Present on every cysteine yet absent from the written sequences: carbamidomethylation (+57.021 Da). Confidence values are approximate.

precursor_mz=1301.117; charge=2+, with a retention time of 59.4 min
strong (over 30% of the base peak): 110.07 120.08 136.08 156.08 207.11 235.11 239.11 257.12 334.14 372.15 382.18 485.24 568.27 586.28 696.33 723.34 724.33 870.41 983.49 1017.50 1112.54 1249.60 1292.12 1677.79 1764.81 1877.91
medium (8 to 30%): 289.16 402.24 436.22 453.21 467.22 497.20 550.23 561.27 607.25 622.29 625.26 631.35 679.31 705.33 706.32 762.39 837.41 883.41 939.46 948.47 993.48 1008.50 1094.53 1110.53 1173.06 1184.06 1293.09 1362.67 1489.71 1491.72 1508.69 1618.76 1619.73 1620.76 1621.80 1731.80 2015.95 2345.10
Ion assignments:
m/z 110.07: imm. H
m/z 120.08: imm. F
m/z 136.08: imm. Y
m/z 156.08: y(1)+
m/z 207.11: a(2)+
m/z 235.11: b(2)+
m/z 239.11: y(2)-H2O+
m/z 257.12: y(2)+
m/z 334.14: int. FAD
m/z 372.15: y(3)+
m/z 382.18: b(3)+
m/z 453.21: b(4)+
m/z 467.22: y(4)-H2O+
m/z 485.24: y(4)+
m/z 497.20: int. YFAD
m/z 550.23: b(5)-H2O+
m/z 568.27: y(5)-H2O+
m/z 586.28: y(5)+
m/z 607.25: b(6)-H2O+
m/z 625.26: b(6)+
m/z 696.33: a(7)+
m/z 705.33: y(6)-H2O+
m/z 706.32: b(7)-H2O+
m/z 723.34: y(6)+
m/z 724.33: b(7)+
m/z 837.41: b(8)+
m/z 870.41: y(7)+
m/z 939.46: y(16)++
m/z 983.49: y(8)+
m/z 1008.50: b(18)++
m/z 1017.50: y(18)++
m/z 1094.53: y(9)-H2O+
m/z 1110.53: b(11)+
m/z 1112.54: y(9)+
m/z 1173.06: b(21)++
m/z 1184.06: y(21)++
m/z 1249.60: y(10)+
m/z 1292.12: precursor-H2O++
m/z 1362.67: y(11)+
m/z 1489.71: b(14)+
m/z 1491.72: y(12)+
m/z 1618.76: b(15)+
m/z 1620.76: y(13)+
m/z 1677.79: y(14)+
m/z 1731.80: b(16)+
m/z 1764.81: y(15)+
m/z 1877.91: y(16)+
m/z 2015.95: b(18)+
m/z 2345.10: b(21)+
Proposed sequence: AYFADGVLSGEELHELFHTIDTH [firm]
Mods: none | Molecular formula: C118H169N29O38 | Monoisotopic mass: 2600.2183 Da | Species: Homo sapiens | Order not shown by the fragments: A1-Y2

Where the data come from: The biological material was derived from Homo sapiens. Fragmentation: HCD.